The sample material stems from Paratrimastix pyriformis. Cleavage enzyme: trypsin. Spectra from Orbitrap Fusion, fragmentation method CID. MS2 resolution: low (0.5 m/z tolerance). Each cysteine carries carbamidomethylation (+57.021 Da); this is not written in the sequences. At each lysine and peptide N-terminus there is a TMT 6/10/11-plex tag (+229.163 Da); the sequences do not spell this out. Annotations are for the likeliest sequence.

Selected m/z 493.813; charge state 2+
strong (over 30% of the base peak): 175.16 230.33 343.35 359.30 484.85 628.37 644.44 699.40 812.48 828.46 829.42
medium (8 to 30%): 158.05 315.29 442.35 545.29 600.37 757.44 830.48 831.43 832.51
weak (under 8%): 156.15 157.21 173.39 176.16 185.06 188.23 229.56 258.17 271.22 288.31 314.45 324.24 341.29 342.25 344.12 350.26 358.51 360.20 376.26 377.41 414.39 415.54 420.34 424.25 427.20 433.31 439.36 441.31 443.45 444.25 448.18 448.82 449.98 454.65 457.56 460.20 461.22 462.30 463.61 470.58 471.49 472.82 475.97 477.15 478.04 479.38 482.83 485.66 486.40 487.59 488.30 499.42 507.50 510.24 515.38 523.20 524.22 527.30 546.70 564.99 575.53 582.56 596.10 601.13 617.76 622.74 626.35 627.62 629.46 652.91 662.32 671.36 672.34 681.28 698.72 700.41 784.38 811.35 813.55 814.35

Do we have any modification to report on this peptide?
None to report.

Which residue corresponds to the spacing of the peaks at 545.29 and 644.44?
The separation is 99.15, consistent with valine (V) at residue mass 99.07.

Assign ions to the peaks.
mz,ion
175.16,y1 +R
288.31,y2 +L
359.30,y3 +A
545.29,y5 +GE
644.44,y6 +V
343.35,b1 +I
442.35,b2 +V
499.42,b3 +G
628.37,b4 +E
699.40,b5 +A
812.48,b6 +L
157.21,y1-H2O
158.05,y1-NH3
271.22,y2-NH3
342.25,y3-NH3
315.29,a1
414.39,a2
600.37,a4
484.85,precursor-H2O(2+)
360.20,y3 isotope
443.45,b2 isotope
629.46,b4 isotope
700.41,b5 isotope
813.55,b6 isotope

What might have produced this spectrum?
IVGEALR (high)